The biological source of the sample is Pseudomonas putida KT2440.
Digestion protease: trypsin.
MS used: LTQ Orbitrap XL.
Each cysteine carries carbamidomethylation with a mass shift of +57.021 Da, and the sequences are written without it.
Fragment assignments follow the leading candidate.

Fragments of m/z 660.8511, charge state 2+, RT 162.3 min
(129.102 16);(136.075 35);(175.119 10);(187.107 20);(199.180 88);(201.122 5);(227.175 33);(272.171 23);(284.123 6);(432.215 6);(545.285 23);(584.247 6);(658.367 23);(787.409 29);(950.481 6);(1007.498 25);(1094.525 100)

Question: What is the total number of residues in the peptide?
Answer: Peptide length = 11 residues.

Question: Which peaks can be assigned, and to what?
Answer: 175.119 [y1]; 272.171 [y2]; 545.285 [y4]; 658.367 [y5]; 787.409 [y6]; 950.481 [y7]; 1007.498 [y8]; 1094.525 [y9]; 227.175 [b2]; 199.180 [a2]; 201.122 [internal LS]; 136.075 [imm(Y)]

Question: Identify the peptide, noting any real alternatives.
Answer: LLSGYEICIPR (0.99)

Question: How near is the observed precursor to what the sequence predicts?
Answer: The expected m/z is 660.8527, making the error -2.4 ppm.

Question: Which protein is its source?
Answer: Ribosome maturation factor RimM (rimM, Q88MV5), residues 83 to 93.

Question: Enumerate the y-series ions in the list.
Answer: y1, y2, y4, y5, y6, y7, y8 and y9.

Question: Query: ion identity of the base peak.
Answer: The signal at m/z 1094.525 is annotated y9: the last 9 residues (SGYEICIPR), charge 1+.